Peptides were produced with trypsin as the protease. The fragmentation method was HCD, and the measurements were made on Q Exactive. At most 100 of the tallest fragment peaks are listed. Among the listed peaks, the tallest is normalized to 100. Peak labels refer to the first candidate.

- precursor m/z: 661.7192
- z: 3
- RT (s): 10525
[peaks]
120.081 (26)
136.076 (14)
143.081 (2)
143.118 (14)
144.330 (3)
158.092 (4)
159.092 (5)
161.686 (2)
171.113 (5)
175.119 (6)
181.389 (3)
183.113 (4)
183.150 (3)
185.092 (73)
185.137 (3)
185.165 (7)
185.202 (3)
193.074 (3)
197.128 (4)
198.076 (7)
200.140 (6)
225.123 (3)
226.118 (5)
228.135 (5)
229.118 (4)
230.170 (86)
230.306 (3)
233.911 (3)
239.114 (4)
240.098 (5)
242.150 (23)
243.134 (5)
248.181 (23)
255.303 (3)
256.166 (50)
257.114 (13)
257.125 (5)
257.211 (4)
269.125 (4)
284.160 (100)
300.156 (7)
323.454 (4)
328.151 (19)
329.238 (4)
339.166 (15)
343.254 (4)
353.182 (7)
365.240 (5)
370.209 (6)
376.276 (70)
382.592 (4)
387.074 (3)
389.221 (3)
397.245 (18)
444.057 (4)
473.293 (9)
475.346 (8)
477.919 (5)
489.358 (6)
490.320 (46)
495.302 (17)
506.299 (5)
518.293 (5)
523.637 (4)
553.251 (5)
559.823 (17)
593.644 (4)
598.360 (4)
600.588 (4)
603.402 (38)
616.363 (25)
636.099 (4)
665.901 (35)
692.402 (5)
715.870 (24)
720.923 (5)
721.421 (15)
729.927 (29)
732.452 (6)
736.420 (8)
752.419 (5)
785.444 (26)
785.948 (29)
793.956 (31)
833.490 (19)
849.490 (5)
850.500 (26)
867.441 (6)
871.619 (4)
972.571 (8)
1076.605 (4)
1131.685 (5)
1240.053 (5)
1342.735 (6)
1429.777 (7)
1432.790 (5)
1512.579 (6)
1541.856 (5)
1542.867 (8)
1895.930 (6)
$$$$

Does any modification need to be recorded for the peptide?
Yes. On the peptide: acetylation on the N-terminus and a TMT 6/10/11-plex tag on K15.

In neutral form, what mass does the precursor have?
1982.136 Da [(m/z − 1.00728) × 3].

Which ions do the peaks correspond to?
* 376.276 = y1 +K(+229.16)
* 490.320 = y2 +N
* 603.402 = y3 +L
* 732.452 = y4 +E
* 833.490 = y5 +T
* 495.302 = y6 2+ +R
* 559.823 = y7 2+ +E
* 616.363 = y8 2+ +L
* 665.901 = y9 2+ +V
* 729.927 = y10 2+ +Q
* 793.956 = y11 2+ +Q
* 850.500 = y12 2+ +L
* 185.092 = b2 +(+42.01)-AA
* 284.160 = b3 +V
* 397.245 = b4 +L
* 473.293 = y2-NH3
* 972.571 = y6-NH3
* 720.923 = y10-H2O 2+
* 721.421 = y10-NH3 2+
* 785.444 = y11-NH3 2+
* 256.166 = a3
* 143.118 = int AV-CO
* 171.113 = int AV
* 200.140 = int QV-CO
* 225.123 = int LE-H2O
* 228.135 = int QV
* 242.150 = int LQ
* 243.134 = int LE
* 257.125 = int QQ
* 370.209 = int LQQ
* 230.170 = cleaved tag
* 785.948 = y11-NH3 2+ iso1

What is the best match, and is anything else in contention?
(+42.01)-AAVLQQVLERTELNK(+229.16) (99%)

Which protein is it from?
Nucleoprotein TPR (TPR, P12270), residues 2 to 16.

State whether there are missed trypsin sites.
The peptide has 1, after R10.

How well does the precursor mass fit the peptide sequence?
The m/z calculates to 661.7194, so the error is -0.3 ppm.